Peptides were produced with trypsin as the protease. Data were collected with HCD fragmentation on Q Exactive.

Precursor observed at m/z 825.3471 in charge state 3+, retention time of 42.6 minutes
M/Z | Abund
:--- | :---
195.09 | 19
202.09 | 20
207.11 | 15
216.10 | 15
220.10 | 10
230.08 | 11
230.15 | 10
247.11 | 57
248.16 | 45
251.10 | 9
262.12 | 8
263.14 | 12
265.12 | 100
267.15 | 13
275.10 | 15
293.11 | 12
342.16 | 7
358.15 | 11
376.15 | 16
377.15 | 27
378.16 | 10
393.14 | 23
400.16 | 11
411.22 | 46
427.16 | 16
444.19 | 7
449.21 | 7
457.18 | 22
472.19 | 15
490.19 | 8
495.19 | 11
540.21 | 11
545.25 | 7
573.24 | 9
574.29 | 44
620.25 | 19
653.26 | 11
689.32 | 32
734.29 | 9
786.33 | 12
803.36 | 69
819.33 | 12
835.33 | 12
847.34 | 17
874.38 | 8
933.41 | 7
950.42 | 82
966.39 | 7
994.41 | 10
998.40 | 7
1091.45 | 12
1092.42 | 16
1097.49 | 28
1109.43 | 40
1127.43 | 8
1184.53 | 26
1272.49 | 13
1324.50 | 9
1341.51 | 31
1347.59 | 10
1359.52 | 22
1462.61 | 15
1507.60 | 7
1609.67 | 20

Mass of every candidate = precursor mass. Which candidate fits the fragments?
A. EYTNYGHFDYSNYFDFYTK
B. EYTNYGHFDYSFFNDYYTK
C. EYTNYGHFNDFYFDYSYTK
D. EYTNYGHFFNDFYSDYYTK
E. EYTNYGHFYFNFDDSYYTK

Answer: B, EYTNYGHFDYSFFNDYYTK. Count of matched b and y ions: 10 for A, 14 for B, 6 for C, 8 for D and 7 for E.

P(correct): 99%
Annotated peaks: GH internal (195.09); TN internal (216.10); ND internal (230.08); y2-H2O (230.15); y2 (248.16); YS internal (251.10); FN internal (262.12); a2 (265.12); b2-H2O (275.10); b2 (293.11); GHF internal (342.16); b3-H2O (376.15); FND internal (377.15); NDY internal (393.14); HFD internal (400.16); y3 (411.22); GHFD internal (457.18); b4-H2O (490.19); FNDY internal (540.21); y4 (574.29); b5-H2O (653.26); y5 (689.32); y6-NH3 (786.33); y6 (803.36); precursor-H2O+++ (819.33); b7-H2O (847.34); y7-NH3 (933.41); y7 (950.42); b8-H2O (994.41); y17++ (1091.45); y8 (1097.49); b9-H2O (1109.43); b9 (1127.43); y9 (1184.53); b10-H2O (1272.49); y10 (1347.59); b11-H2O (1359.52); y11 (1462.61); y12 (1609.67)